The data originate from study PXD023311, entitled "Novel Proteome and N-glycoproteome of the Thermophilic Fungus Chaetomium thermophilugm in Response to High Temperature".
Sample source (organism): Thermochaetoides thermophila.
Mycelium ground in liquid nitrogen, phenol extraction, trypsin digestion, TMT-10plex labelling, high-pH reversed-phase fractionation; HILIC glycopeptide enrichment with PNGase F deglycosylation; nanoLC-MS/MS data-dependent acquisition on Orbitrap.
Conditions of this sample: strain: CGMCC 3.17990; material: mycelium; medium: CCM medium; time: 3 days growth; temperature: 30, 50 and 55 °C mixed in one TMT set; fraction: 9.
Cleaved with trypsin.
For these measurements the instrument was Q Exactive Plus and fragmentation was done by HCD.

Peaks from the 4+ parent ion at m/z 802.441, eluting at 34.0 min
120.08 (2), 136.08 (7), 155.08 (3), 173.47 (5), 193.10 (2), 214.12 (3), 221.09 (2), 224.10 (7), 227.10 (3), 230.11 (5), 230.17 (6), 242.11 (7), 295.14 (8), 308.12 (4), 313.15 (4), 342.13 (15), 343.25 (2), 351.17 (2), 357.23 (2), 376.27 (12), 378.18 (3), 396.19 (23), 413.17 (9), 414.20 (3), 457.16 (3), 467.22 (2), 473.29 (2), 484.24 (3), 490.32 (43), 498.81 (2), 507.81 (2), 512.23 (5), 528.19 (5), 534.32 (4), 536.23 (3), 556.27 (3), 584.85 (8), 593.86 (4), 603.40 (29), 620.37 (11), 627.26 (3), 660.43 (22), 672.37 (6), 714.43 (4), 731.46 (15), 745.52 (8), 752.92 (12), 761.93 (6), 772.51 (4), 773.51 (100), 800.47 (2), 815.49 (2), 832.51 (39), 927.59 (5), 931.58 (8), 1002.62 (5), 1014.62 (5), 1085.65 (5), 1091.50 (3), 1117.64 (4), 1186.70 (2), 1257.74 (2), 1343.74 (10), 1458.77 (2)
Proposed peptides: {"(+229.16)-IFIGLPGSATAASGYLDPEDAVTQINK(+229.16)": "99%"}
Modifications: a TMT 6/10/11-plex tag on the N-terminus and a TMT 6/10/11-plex tag on K27 | Chemical formula: C139[13C]8H234N32[15N]2O45 | Theoretical neutral mass: 3205.7276 Da | Explained intensity: 77% | Backbone bonds with an ion: 18 of 26 | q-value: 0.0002 | Protein match: chitinase (CTHT_0012900, G0S1A4) | Position in protein: 275-301 | Species: Chaetomium thermophilum | Neutral mass: 3205.735 Da | Order not shown by the fragments: P6-G7, A12-L16, P18-E19, Q24-N26
Annotation:
  376.27 y1 +K(+229.16)
  731.46 y4 +QIN
  832.51 y5 +T
  931.58 y6 +V
  1002.62 y7 +A
  1117.64 y8 +D
  1343.74 y10 +PE
  672.37 y10^2+
  1458.77 y11 +D
  343.25 b1 +(+229.16)-I
  490.32 b2 +F
  603.40 b3 +I
  660.43 b4 +G
  773.51 b5 +L
  927.59 b7 +PG
  1014.62 b8 +S
  1085.65 b9 +A
  1186.70 b10 +T
  1257.74 b11 +A
  473.29 y2-17
  714.43 y4-17
  815.49 y5-17
  745.52 a5
  155.08 internal-PG
  193.10 internal-GY-28
  221.09 internal-GY
  224.10 internal-PGS-18
  227.10 internal-PE
  230.11 internal-TQ
  242.11 internal-PGS
  308.12 internal-SGY
  313.15 internal-PGSA
  342.13 internal-DPE
  413.17 internal-PEDA
  414.20 internal-PGSAT
  457.16 internal-DPED
  512.23 internal-PEDAV
  120.08 imm. F
  136.08 imm. Y
  230.17 intact tag